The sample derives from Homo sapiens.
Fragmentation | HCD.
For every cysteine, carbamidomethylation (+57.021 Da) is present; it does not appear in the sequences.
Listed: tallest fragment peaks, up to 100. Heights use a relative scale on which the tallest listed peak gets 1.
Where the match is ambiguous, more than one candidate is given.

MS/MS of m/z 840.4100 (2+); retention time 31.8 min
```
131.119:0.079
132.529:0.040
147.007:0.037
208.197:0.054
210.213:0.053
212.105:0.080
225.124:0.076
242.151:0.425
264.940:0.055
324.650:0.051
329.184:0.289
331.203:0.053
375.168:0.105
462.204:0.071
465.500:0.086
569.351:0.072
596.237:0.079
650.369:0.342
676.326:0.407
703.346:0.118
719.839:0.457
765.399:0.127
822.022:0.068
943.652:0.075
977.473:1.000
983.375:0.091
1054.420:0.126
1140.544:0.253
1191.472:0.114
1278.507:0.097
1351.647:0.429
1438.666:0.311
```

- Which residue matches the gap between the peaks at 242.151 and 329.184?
  The gap equals 87.033 and corresponds to serine (S), which has a residue mass of 87.032.

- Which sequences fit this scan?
  IQSPNYPDDYRPSK, confident

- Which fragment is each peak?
  * 331.20 = y3 +PSK
* 650.37 = y5 +YR
* 765.40 = y6 +D
* 977.47 = y8 +PD
* 1140.54 = y9 +Y
* 1351.65 = y11 +PN
* 676.33 = y11(2+)
* 1438.67 = y12 +S
* 719.84 = y12(2+)
* 242.15 = b2 +IQ
* 329.18 = b3 +S
* 703.35 = b6 +PNY
* 225.12 = b2-17
* 212.11 = internal-PN
* 375.17 = internal-PNY
* 462.20 = internal-SPNY

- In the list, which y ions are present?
  y3, y5, y6, y8, y9, y11 and y12.